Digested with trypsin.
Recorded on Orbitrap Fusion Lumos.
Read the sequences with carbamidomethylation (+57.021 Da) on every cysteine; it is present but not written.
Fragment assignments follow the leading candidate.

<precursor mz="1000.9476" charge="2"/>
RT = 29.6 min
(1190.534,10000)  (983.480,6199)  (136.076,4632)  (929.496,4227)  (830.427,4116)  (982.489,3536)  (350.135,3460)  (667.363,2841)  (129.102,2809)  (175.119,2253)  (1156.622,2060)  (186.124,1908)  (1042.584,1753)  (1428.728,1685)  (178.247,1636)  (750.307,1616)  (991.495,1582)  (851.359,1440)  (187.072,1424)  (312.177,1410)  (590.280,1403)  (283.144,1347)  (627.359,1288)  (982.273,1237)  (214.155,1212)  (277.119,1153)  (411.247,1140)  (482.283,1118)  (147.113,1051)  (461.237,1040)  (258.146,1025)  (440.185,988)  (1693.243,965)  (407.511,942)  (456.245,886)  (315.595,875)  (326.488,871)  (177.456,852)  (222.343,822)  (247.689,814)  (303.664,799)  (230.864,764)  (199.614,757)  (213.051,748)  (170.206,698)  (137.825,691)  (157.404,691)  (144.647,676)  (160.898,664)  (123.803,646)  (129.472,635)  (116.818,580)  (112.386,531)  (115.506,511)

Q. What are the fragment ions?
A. 1190.534 = y_10+ | 136.076 = imm(Y) | 350.135 = b_3+ | 129.102 = y_1-H2O+ | 750.307 = y_6+ | 851.359 = y_7+ | 187.072 = b_2+ | 590.280 = y_5+ | 147.113 = y_1+ | 461.237 = y_4+ | 258.146 = y_2-H2O+ | 440.185 = internal EYF

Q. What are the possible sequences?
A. GEYFEGKPEITCEANEK (99%)
Likely interfering peptide: QLTNDGSQNIVYGQAVHR/2 at m/z 1000.50, with 175.119 = y_1+ | 312.177 = y_2+ | 411.247 = y_3+ | 482.283 = y_4+ | 667.363 = y_6+ | 830.427 = y_7+ | 929.496 = y_8+ | 1042.584 = y_9+ | 1156.622 = y_10+ | 1428.728 = y_13+